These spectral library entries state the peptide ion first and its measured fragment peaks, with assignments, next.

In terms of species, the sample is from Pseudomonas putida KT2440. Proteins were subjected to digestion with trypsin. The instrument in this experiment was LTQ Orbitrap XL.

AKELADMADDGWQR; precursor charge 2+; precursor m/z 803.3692
129.102 : 100%; 147.113 : 6%; 171.112 : 15%; 175.119 : 6% y1; 200.139 : 27% b2; 210.025 : 61%
244.165 : 11%; 260.196 : 5%; 329.179 : 12% b3; 413.239 : 18%; 546.276 : 21% y4; 717.375 : 19%
818.444 : 79%; 847.370 : 13% y7; 978.403 : 28% y8; 1093.436 : 40% y9; 1164.470 : 51% y10; 1277.567 : 23% y11
1406.596 : 31% y12
Confidence in the match: almost certain, 99%